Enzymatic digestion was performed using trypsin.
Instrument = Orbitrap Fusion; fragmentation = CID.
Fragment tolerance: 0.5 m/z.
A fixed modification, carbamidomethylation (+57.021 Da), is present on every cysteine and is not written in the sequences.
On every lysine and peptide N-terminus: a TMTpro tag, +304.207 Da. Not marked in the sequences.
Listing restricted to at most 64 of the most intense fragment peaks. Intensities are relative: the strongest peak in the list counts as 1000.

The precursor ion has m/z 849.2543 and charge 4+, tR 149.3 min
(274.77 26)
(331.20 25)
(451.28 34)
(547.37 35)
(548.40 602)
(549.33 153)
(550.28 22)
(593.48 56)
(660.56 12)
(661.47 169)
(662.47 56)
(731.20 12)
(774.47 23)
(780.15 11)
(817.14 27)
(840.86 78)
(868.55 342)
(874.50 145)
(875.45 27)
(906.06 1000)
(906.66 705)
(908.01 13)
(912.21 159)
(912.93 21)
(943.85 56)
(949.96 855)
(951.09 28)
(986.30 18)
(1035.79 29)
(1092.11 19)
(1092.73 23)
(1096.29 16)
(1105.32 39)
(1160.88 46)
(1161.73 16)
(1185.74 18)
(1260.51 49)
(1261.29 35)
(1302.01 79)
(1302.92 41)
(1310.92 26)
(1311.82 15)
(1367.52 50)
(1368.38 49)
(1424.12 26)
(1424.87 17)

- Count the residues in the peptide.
  Its length is 26 residues.

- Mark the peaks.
  - y1 +K, 451.28
- y2 +P, 548.40
- y2 2+, 274.77
- y3 +L, 661.47
- y3 2+, 331.20
- y4 +I, 774.47
- y17 2+, 1105.32
- b9, 1185.74
- b17 2+, 1035.79
- b19 2+ +LH, 1160.88
- b21 2+ +QA, 1260.51
- b22 2+ +T, 1310.92
- b23 2+ +I, 1367.52
- y22-H2O 3+, 906.66
- y2 iso1, 549.33
- y3 iso1, 662.47

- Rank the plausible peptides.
  ALGLGVEQLPVVFEDVVLHQATILPK
Estimated probability: 0.99
Runners-up: none close

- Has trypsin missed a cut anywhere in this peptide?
  The peptide contains none.

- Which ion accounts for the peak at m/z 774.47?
  The peak at m/z 774.47 is the ion y4, which here means the last 4 residues (ILPK), charge 1+.

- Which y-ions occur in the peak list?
  y1, y2, y3, y4 and y17.